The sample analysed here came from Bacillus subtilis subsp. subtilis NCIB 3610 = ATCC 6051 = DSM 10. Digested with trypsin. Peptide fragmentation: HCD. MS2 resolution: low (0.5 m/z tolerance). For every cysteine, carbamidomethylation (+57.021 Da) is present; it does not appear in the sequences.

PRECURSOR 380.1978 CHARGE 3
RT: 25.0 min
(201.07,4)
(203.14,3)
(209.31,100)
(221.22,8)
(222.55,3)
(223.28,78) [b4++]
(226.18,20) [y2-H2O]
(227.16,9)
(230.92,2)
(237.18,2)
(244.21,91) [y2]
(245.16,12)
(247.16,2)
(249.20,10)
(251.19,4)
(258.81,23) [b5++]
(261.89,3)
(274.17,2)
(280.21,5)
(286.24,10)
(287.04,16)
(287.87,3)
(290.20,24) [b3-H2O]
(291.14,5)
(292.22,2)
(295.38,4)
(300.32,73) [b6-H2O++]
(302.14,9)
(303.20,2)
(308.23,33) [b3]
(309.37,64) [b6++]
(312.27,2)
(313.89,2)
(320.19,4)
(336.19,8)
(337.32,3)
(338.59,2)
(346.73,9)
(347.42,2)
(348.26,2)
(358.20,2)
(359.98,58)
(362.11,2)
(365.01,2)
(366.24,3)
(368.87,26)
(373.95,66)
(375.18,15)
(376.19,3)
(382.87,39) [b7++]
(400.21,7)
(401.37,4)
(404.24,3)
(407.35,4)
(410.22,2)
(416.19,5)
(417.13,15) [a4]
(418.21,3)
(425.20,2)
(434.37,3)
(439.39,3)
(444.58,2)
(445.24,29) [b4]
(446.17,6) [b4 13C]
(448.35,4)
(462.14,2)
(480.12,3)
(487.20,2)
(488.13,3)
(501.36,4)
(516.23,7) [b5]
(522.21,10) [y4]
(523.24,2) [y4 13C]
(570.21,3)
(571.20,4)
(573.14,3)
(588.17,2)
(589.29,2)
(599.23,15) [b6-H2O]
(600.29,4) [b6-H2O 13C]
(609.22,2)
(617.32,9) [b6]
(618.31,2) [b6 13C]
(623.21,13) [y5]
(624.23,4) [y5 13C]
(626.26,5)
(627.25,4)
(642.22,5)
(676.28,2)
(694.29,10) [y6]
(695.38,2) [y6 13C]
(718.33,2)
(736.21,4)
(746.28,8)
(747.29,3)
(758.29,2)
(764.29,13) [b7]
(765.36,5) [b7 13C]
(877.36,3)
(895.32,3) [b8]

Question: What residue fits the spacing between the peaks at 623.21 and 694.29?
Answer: Difference 71.08, in line with alanine (A) (residue mass 71.04).

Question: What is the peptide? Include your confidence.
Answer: HGLHATFMPK - confident, 99%